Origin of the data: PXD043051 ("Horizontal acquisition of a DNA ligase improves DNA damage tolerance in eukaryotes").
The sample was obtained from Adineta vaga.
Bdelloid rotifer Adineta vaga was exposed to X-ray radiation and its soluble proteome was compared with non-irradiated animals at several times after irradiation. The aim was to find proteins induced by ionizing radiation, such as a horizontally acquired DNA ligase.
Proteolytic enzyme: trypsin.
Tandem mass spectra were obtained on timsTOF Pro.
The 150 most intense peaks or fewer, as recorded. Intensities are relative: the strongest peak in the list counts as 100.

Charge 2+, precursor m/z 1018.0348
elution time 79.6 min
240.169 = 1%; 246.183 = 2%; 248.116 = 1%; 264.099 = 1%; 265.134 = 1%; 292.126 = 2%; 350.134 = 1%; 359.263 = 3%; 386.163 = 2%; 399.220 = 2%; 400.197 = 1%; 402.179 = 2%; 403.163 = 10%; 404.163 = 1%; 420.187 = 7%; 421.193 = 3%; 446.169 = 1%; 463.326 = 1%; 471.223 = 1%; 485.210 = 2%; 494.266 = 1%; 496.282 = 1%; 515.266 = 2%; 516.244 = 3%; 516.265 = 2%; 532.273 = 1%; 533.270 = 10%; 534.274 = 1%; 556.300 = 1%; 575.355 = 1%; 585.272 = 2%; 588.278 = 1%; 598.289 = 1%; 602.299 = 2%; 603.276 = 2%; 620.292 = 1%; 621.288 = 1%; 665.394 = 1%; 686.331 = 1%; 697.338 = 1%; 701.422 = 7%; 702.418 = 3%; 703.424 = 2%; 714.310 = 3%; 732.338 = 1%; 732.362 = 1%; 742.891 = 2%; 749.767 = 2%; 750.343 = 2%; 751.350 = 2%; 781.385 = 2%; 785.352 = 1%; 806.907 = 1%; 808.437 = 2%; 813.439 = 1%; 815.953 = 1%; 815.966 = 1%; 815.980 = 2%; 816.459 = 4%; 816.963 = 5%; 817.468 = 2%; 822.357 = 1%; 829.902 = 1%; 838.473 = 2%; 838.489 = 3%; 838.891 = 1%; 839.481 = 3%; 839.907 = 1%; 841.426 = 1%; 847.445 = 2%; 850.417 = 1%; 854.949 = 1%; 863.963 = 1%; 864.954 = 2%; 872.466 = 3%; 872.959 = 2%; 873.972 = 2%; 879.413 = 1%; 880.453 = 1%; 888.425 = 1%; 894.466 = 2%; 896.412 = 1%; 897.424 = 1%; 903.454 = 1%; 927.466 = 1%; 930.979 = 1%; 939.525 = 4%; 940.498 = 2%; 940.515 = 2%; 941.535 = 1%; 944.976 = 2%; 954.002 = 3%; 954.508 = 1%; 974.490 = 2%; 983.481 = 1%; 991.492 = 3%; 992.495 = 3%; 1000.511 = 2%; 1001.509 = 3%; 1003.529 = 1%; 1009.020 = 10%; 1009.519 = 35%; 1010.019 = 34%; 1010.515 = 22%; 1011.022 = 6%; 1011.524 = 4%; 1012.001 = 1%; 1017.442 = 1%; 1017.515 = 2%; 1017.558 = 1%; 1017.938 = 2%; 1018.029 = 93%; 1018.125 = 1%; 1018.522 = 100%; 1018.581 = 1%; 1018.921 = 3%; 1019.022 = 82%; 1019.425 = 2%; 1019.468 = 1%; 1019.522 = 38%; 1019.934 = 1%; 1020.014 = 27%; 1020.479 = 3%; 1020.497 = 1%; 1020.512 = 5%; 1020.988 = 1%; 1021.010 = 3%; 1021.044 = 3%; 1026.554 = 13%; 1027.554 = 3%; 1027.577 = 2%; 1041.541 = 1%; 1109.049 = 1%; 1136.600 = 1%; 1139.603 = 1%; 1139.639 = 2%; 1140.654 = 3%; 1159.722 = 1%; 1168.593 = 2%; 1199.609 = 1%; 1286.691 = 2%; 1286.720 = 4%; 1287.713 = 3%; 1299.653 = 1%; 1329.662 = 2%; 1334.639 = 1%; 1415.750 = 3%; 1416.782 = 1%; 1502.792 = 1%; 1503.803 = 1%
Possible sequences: unknown
Measured neutral mass: 2034.055 Da